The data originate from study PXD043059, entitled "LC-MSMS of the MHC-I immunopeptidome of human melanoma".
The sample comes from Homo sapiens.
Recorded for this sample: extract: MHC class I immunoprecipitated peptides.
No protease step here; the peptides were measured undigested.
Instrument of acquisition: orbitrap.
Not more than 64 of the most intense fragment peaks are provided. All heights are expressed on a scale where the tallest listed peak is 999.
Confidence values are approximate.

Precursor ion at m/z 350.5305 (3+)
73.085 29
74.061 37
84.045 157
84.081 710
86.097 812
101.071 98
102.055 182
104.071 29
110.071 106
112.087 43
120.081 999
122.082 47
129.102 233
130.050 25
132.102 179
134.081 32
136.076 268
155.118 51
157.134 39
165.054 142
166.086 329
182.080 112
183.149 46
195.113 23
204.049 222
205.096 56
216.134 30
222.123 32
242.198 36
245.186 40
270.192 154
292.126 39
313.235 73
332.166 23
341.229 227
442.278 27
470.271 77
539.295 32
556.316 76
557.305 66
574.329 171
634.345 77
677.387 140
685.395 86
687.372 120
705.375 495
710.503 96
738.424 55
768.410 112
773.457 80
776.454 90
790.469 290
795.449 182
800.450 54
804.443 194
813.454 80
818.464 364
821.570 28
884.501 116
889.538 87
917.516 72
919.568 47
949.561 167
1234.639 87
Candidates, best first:
1) RLAESKQAF, 99%
Formula: C46H76N14O14; Error: +3.0 ppm; Intensity explained: 49%; Cleavages seen: 7 of 8; From protein: ADP-ribosylation factor-related protein 1 (ARFRP1, Q13795); Residues: 107-115; Taxon: Homo sapiens; Residues the ladder does not order: R1-L2
Marked peaks: {"84.05": "imm E-18", "84.08": "imm K-17", "86.10": "imm L/I", "101.07": "imm Q", "102.06": "imm E", "112.09": "imm R-17", "120.08": "imm F", "166.09": "y1", "242.20": "a2", "270.19": "b2", "313.24": "a3", "341.23": "b3", "442.28": "a4", "470.27": "b4", "539.30": "b5-18", "557.31": "b5", "685.40": "b6", "795.45": "b7-18", "813.45": "b7", "884.50": "b8"}